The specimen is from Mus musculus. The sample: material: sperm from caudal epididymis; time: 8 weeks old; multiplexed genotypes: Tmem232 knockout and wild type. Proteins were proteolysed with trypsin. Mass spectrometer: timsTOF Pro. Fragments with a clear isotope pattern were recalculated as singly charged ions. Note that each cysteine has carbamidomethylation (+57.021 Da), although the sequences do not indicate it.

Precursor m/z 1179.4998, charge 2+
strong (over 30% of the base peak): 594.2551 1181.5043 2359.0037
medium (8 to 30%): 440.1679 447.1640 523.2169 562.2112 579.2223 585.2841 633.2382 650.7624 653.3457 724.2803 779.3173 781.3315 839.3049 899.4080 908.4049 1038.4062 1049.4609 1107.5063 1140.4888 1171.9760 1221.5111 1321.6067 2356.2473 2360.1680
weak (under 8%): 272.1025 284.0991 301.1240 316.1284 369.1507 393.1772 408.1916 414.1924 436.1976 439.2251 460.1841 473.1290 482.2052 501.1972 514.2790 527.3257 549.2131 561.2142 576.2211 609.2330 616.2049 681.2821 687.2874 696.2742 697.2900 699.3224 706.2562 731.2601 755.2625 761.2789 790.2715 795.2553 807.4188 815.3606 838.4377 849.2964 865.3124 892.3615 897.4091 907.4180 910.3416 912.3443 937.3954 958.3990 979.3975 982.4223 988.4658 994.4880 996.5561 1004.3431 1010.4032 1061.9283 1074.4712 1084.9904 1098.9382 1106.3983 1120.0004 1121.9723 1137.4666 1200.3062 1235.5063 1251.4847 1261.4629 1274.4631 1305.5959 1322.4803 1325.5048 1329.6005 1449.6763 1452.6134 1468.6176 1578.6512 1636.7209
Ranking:
  MEWNYDAQVNAQQWADKCT: very strong
Calculated monoisotopic mass: 2356.9841 Da; Share of listed intensity explained: 29%; Bond coverage: 14 of 18; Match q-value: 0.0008; Protein match: Cysteine-rich secretory protein 1 (Crisp1, Q03401); Protein positions: 63-81; Specificity: one end was not made by the enzyme
Identified fragments:
408.1916 y3
447.1640 b3
523.2169 y4
561.2142 b4
579.2223 internal WNYD
594.2551 y5
706.2562 b5-H2O
724.2803 b5
839.3049 b6
899.4080 y15 2+
908.4049 y7
910.3416 b7
1010.4032 a8
1038.4062 b8
1049.4609 y17 2+
1107.5063 y9
1137.4666 b9
1221.5111 y10
1578.6512 b13